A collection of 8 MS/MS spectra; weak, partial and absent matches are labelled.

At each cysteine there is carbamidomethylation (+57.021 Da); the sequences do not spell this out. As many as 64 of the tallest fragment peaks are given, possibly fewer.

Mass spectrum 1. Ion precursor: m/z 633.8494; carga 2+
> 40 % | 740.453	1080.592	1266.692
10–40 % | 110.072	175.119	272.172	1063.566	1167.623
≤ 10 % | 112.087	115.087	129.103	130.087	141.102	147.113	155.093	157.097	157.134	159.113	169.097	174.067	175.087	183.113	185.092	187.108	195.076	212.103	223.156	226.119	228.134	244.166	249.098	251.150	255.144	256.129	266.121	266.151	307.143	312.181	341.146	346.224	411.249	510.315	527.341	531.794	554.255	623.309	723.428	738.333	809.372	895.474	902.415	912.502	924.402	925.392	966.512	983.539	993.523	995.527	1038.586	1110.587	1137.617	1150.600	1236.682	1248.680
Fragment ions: [(112.087, "imm R-NH3"), (157.097, "SP-CO internal"), (159.113, "a2"), (169.097, "b2-H2O"), (175.119, "y1"), (185.092, "SP internal"), (187.108, "b2"), (226.119, "PAG internal"), (255.144, "y2-NH3"), (256.129, "SPA internal"), (266.151, "b3-H2O"), (272.172, "y2"), (341.146, "PAGD internal"), (411.249, "y3-NH3"), (510.315, "y4-NH3"), (527.341, "y4"), (531.794, "y10-H2O 2+"), (554.255, "PAGDNV internal"), (723.428, "y6-NH3"), (740.453, "y6"), (895.474, "y8-NH3"), (912.502, "y8"), (966.512, "y9-NH3"), (983.539, "y9"), (995.527, "b10"), (1063.566, "y10-NH3"), (1080.592, "y10"), (1150.600, "y11-NH3"), (1167.623, "y11"), (1266.692, "p")]
Match: VSPAGDNVVRPR, 99%
Mods: none | Calculated mass: 1265.6840 Da | Order not fixed by the main ion series: G5-D6, N7-V8, V9-R10

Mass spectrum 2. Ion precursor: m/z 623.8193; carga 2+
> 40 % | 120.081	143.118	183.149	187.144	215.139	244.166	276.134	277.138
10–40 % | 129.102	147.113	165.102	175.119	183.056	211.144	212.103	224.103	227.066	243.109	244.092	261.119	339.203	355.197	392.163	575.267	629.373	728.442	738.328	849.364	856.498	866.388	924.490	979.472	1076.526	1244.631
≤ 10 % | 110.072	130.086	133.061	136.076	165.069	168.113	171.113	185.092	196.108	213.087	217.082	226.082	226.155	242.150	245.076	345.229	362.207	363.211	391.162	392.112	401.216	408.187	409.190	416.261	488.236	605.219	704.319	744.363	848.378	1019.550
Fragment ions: [(129.102, "y1-H2O"), (130.086, "y1-NH3"), (136.076, "imm Y"), (143.118, "a2"), (147.113, "y1"), (171.113, "b2"), (226.155, "y2-H2O"), (244.166, "y2"), (339.203, "PIQ internal"), (355.197, "y3-H2O"), (488.236, "y4"), (575.267, "y5"), (738.328, "y6"), (848.378, "y7-H2O"), (849.364, "y7-NH3"), (866.388, "y7"), (979.472, "y8"), (1076.526, "y9")]
Match: GIPIQYSDEPK, 99%
Mods: none | Calculated mass: 1245.6241 Da | Order not fixed by the main ion series: G1-I2, D8-E9

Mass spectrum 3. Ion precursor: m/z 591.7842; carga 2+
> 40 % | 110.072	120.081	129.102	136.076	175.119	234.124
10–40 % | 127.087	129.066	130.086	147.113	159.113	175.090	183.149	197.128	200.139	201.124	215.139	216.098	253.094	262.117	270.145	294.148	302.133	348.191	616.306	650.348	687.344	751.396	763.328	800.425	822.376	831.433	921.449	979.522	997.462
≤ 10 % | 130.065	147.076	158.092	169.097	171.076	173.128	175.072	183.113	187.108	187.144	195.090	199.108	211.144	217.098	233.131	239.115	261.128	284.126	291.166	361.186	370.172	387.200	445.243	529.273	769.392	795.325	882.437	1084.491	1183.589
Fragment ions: [(120.081, "imm F"), (158.092, "y1-NH3"), (175.119, "y1"), (217.098, "b2-H2O"), (284.126, "APD internal"), (370.172, "y3-NH3"), (387.200, "y3"), (529.273, "y5"), (616.306, "y6"), (687.344, "y7"), (800.425, "y8")]
Match: FSM(+15.99)LASAAPDR selected as M+1, 75%

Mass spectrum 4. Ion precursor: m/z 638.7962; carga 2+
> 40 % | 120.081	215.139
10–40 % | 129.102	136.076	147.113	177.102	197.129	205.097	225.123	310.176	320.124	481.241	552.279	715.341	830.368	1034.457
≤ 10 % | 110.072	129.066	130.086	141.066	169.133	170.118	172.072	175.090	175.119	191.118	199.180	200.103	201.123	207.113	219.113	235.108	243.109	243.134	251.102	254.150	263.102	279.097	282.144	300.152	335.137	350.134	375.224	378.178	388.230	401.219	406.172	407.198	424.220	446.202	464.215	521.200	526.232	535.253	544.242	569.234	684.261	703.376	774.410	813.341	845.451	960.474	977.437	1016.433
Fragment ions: [(120.081, "imm F"), (129.066, "AG internal"), (129.102, "y1-H2O"), (130.086, "y1-NH3"), (136.076, "imm Y"), (147.113, "y1"), (172.072, "GN internal"), (177.102, "GF-CO internal"), (205.097, "GF internal"), (207.113, "YA-CO internal"), (215.139, "a2"), (225.123, "b2-H2O"), (235.108, "YA internal"), (243.109, "AGN internal"), (243.134, "b2"), (251.102, "DY-CO internal"), (263.102, "FD internal"), (279.097, "DY internal"), (282.144, "b3-H2O"), (300.152, "b3"), (310.176, "y2"), (320.124, "GFD internal"), (335.137, "GNY internal"), (350.134, "DYA internal"), (406.172, "YAGN internal"), (424.220, "y3"), (464.215, "y4-NH3"), (481.241, "y4"), (535.253, "y5-NH3"), (544.242, "b5-H2O"), (552.279, "y5"), (715.341, "y6"), (813.341, "y7-NH3"), (830.368, "y7"), (977.437, "y8"), (1034.457, "y9")]
Match: ELGFDYAGNYK, 99%
Mods: none | Calculated mass: 1275.5772 Da | Order not fixed by the main ion series: E1-L2

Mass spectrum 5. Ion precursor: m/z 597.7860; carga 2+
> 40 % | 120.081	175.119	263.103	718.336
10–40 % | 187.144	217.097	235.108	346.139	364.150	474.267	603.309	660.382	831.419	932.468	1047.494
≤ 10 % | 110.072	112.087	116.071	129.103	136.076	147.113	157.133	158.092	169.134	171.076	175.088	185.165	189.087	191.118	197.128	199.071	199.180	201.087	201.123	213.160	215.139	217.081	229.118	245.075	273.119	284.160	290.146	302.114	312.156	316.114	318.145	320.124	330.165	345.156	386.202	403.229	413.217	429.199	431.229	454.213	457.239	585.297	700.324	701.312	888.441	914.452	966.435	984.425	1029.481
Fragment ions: [(112.087, "imm R-NH3"), (120.081, "imm F"), (158.092, "y1-NH3"), (175.119, "y1"), (187.144, "TL-CO internal"), (189.087, "DT-CO internal"), (197.128, "TL-H2O internal"), (199.071, "DT-H2O internal"), (201.087, "EA internal"), (201.123, "LD-CO internal"), (215.139, "TL internal"), (217.081, "DT internal"), (229.118, "LD internal"), (235.108, "a2"), (245.075, "DE internal"), (263.103, "b2"), (273.119, "y2-NH3"), (290.146, "y2"), (312.156, "DTL-H2O internal"), (316.114, "DEA internal"), (330.165, "DTL internal"), (346.139, "b3-H2O"), (364.150, "b3"), (386.202, "y3-NH3"), (403.229, "y3"), (429.199, "LDEA internal"), (457.239, "y4-NH3"), (474.267, "y4"), (585.297, "y5-H2O"), (603.309, "y5"), (700.324, "y6-H2O"), (701.312, "y6-NH3"), (718.336, "y6"), (831.419, "y7"), (914.452, "y8-H2O"), (932.468, "y8"), (1029.481, "y9-H2O"), (1047.494, "y9")]
Match: FDTLDEAIDR, 99%
Mods: none | Calculated mass: 1193.5564 Da | Order not fixed by the main ion series: none

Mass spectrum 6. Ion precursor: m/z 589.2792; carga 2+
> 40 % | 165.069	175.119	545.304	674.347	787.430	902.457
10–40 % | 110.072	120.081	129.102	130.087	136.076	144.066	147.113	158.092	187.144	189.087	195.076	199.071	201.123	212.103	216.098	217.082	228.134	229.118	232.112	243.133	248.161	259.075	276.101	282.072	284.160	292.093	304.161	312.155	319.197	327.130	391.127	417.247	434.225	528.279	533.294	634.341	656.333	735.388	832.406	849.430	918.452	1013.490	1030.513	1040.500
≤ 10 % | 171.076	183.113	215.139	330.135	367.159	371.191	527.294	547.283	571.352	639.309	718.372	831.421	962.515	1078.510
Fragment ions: [(158.092, "y1-NH3"), (175.119, "y1"), (201.123, "DI-CO internal"), (212.103, "b2-CH4SO"), (215.139, "IE-CO internal"), (229.118, "DI internal"), (243.133, "IE internal"), (259.075, "b2-NH3"), (276.101, "b2"), (304.161, "y2"), (327.130, "b3-CH4SO"), (371.191, "IEQ internal"), (391.127, "b3"), (417.247, "y3"), (527.294, "y4-H2O"), (528.279, "y4-NH3"), (545.304, "y4"), (656.333, "y5-H2O"), (674.347, "y5"), (787.430, "y6"), (902.457, "y7"), (1013.490, "y8-NH3"), (1030.513, "y8")]
Match: M(+15.99)QDIEQIER, 99%
Mods: oxidation on M1 | Calculated mass: 1176.5445 Da | Order not fixed by the main ion series: none

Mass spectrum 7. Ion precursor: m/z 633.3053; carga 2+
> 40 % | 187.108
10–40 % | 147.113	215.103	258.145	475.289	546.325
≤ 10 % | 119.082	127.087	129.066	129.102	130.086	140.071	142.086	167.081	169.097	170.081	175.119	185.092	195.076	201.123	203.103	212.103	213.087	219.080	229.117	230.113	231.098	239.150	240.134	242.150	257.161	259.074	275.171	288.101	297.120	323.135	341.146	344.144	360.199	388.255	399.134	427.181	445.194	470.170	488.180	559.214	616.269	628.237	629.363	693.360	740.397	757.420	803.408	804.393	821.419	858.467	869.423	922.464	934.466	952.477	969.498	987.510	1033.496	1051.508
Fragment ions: [(129.102, "y1-H2O"), (130.086, "y1-NH3"), (147.113, "y1"), (187.108, "a2"), (201.123, "SL internal"), (203.103, "ET-CO internal"), (212.103, "TQ-H2O internal"), (213.087, "ET-H2O internal"), (215.103, "b2"), (219.080, "M(+15.99)A internal"), (229.117, "VE internal"), (230.113, "TQ internal"), (231.098, "ET internal"), (242.150, "LQ internal"), (257.161, "y2-H2O"), (258.145, "y2-NH3"), (275.171, "y2"), (344.144, "b3"), (388.255, "y3"), (427.181, "b4-H2O"), (445.194, "b4"), (475.289, "y4"), (546.325, "y5"), (629.363, "y6-CH4SO"), (693.360, "y6"), (757.420, "y7-CH4SO"), (803.408, "y7-H2O"), (804.393, "y7-NH3"), (821.419, "y7"), (858.467, "y8-CH4SO"), (922.464, "y8"), (987.510, "y9-CH4SO"), (1033.496, "y9-H2O"), (1051.508, "y9")]
Match: DVETQM(+15.99)ASLQK, 99%
Mods: oxidation on M6 | Calculated mass: 1264.5969 Da | Order not fixed by the main ion series: D1-V2

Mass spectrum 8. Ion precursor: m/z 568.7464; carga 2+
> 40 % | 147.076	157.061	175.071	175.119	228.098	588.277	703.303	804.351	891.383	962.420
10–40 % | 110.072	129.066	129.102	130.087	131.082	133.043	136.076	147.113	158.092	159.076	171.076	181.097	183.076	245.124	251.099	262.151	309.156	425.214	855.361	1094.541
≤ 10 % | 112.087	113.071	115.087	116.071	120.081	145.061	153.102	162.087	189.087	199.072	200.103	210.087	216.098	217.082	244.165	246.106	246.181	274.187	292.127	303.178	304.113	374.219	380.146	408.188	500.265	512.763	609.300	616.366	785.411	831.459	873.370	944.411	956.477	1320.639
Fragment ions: [(112.087, "imm R-NH3"), (131.082, "SA-CO internal"), (136.076, "imm Y"), (147.076, "a2"), (157.061, "b2-H2O"), (158.092, "y1-NH3"), (159.076, "SA internal"), (171.076, "ST-H2O internal"), (175.071, "b2"), (175.119, "y1"), (189.087, "ST internal"), (199.072, "TD-H2O internal"), (217.082, "TD internal"), (228.098, "b3-H2O"), (245.124, "y2-NH3"), (246.106, "b3"), (262.151, "y2"), (304.113, "STD internal"), (380.146, "TDY internal"), (408.188, "y3-NH3"), (425.214, "y3"), (588.277, "y4"), (703.303, "y5"), (804.351, "y6"), (873.370, "y7-H2O"), (891.383, "y7"), (944.411, "y8-H2O"), (962.420, "y8")]
Match: SSASTDYYSR, 99%
Mods: none | Calculated mass: 1135.4782 Da | Order not fixed by the main ion series: none

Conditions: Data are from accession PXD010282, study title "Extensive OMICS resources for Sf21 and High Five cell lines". Organisms in this study: Spodoptera frugiperda and Trichoplusia ni. Protease for the digest: trypsin. Where isotope peaks gave a fragment's charge, it was converted to its singly charged m/z.